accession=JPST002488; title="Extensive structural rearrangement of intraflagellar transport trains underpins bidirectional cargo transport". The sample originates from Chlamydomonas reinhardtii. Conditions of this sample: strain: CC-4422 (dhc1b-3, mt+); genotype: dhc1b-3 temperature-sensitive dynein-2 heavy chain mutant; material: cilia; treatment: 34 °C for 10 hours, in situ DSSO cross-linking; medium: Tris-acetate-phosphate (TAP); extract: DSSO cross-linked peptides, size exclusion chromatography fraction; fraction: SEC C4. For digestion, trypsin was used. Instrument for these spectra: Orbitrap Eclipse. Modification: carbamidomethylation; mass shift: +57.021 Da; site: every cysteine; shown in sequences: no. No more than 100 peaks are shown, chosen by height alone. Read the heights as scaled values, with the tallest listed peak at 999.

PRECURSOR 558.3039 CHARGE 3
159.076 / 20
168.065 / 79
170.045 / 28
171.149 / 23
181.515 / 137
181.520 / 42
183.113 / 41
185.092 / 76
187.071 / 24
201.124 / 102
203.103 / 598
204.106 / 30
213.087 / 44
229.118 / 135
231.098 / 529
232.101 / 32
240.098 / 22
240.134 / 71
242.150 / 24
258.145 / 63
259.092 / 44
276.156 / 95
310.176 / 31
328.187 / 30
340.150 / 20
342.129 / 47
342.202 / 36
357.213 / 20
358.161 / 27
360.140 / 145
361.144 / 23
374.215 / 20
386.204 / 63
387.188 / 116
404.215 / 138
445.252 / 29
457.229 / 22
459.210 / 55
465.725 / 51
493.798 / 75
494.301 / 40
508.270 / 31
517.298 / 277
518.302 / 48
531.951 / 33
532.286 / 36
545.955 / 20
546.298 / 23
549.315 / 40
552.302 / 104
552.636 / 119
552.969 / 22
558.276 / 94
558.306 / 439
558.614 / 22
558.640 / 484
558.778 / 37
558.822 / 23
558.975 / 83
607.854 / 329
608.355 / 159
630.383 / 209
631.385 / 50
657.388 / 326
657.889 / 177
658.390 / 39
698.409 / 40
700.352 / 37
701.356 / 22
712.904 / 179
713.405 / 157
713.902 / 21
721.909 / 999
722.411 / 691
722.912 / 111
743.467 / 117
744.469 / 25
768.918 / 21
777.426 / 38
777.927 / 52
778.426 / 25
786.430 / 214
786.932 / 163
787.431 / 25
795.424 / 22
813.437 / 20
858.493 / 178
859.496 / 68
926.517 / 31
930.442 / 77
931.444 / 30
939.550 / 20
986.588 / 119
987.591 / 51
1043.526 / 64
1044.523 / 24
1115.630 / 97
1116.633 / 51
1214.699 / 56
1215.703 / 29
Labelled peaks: y2 +EK at 276.156, y3 +Q at 404.215, y4 +I at 517.298, y5 +L at 630.383, y6 +L at 743.467, y7 +D at 858.493, y8 +K at 986.588, y8++ at 493.798, y9 +E at 1115.630, y10 +V at 1214.699, y10++ at 607.854, y11++ +V at 657.388, y12++ +E at 721.909, y13++ +E at 786.430, b2 +TE at 231.098, b3 +E at 360.140, b4 +V at 459.210, b8 at 930.442, b8++ at 465.725, b9 +L at 1043.526, y2-H2O at 258.145, y3-H2O at 386.204, y3-NH3 at 387.188, y9-H2O++ at 549.315, y12-H2O++ at 712.904, y13-H2O++ at 777.426, b2-H2O at 213.087, b3-H2O at 342.129, a2 at 203.103, p-H2O+++ at 552.302, p-NH3+++ at 552.636, p+++ at 558.306, internal EV-CO at 201.124, internal EV at 229.118, internal IQ at 242.150, internal EE at 259.092, internal EVV-H2O at 310.176, internal EVV at 328.187, internal EEV-H2O at 340.150, internal DLL at 342.202, internal VEK at 357.213, internal EEV at 358.161, internal EEVV at 457.229, a2 iso1 at 204.106, b2 iso1 at 232.101, b3 iso1 at 361.144, y8++ iso1 at 494.301, y4 iso1 at 518.302, p-NH3+++ iso1 at 552.969, p+++ iso1 at 558.640, p+++ iso2 at 558.975, y10++ iso1 at 608.355, y5 iso1 at 631.385, y11++ iso1 at 657.889, y11++ iso2 at 658.390, y12-H2O++ iso1 at 713.405, y12-H2O++ iso2 at 713.902, y12++ iso1 at 722.411, y12++ iso2 at 722.912, y6 iso1 at 744.469, y13-H2O++ iso1 at 777.927, y13-H2O++ iso2 at 778.426, y13++ iso1 at 786.932, y13++ iso2 at 787.431, y7 iso1 at 859.496, b8 iso1 at 931.444, y8 iso1 at 987.591, b9 iso1 at 1044.523, y9 iso1 at 1116.633, y10 iso1 at 1215.703
Rank 1: TEEVVEKDLLIQEK
Estimated confidence: 0.99
Modified residues: none
Precursor mass error: -1.9 ppm
Matched intensity: 89%
Bonds covered: 12 of 13
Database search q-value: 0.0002
Neutral mass: 1671.890 Da
Order not fixed by the main ion series: E13-K14